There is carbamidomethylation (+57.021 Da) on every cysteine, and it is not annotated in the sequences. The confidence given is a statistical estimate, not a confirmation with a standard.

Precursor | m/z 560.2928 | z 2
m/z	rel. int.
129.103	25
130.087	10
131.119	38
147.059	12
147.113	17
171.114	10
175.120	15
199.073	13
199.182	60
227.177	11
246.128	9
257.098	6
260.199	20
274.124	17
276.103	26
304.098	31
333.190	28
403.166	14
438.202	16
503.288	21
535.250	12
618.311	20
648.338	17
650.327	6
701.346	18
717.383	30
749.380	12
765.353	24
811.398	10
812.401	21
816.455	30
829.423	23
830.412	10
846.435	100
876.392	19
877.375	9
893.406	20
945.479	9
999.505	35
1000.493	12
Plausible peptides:
- LLQDENM(ox)LK (confidence 99%)
Calculated monoisotopic mass: 1118.5642 Da
Intensity explained: 27%
Bond coverage: 5 of 8
Protein: Plastidial pyruvate kinase 3, chloroplastic (PKP3, Q93Z53)
Protein positions: 530-538
Taxon: Arabidopsis thaliana
Ion assignments: y1-H2O (129.103), y1-NH3 (130.087), y1 (147.113), a2 (199.182), b2 (227.177), y2 (260.199), y7-H2O^2 (438.202), y5 (650.327), y6 (765.353), y7-NH3 (876.392), y7 (893.406)

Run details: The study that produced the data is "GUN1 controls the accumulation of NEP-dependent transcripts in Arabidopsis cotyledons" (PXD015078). Sample from Arabidopsis thaliana. Soluble protein extracts from 6-day-old seedlings grown on plates with or without the plastid translation inhibitor lincomycin were analysed by DDA proteomics to find chloroplast transit peptide fragments. Wild type and gun1 mutants were compared; the runs here are wild type (Col-0) only. Experimental condition: strain: Col-0; genotype: wild type; material: seedlings (cotyledons); treatment: lincomycin; time: 6 days after sowing; extract: soluble protein fraction. Enzyme used for proteolysis: trypsin. Recorded on Q Exactive.